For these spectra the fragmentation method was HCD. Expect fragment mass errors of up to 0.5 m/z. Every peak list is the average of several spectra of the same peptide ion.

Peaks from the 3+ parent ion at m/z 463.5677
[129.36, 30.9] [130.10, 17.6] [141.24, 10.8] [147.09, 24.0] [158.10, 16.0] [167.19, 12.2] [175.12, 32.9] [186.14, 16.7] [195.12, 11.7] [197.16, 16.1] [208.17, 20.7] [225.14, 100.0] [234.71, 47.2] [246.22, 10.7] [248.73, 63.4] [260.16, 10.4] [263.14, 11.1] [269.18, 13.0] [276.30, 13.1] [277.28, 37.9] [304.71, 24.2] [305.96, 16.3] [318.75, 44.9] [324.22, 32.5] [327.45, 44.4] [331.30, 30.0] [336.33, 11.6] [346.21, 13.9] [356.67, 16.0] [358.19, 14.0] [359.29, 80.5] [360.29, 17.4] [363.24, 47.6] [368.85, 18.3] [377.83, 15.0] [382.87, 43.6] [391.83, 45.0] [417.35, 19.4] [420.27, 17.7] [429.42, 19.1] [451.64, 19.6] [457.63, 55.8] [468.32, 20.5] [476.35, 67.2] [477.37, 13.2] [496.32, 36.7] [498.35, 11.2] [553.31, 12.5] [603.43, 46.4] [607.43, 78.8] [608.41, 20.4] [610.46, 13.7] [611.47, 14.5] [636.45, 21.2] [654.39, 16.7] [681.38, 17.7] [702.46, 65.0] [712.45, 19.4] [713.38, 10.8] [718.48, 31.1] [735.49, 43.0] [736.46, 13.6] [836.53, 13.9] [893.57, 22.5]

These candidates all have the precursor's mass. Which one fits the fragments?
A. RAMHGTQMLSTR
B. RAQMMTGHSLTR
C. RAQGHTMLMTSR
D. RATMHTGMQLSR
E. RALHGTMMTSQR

A, peptide RAMHGTQMLSTR. b and y ions with a match: 17 for A, 9 for B, 6 for C, 4 for D and 6 for E.

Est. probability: 99%
Fragment assignments: b(3) at 359.29; y(5) at 607.43; y(4) at 476.35; b(4)++ at 248.73; y(3) at 363.24; b(7)++ at 391.83; y(6) at 735.49; b(5)++ at 277.28; b(4) at 496.32; y(1) at 175.12; a(3) at 331.30; y(8) at 893.57; a(4) at 468.32; y(5) 13C at 608.41; b(3) 13C at 360.29; b(6) at 654.39; y(7) at 836.53; y(3)-NH3 at 346.21; y(6) 13C at 736.46; y(4) 13C at 477.37; y(2) at 276.30; b(5) at 553.31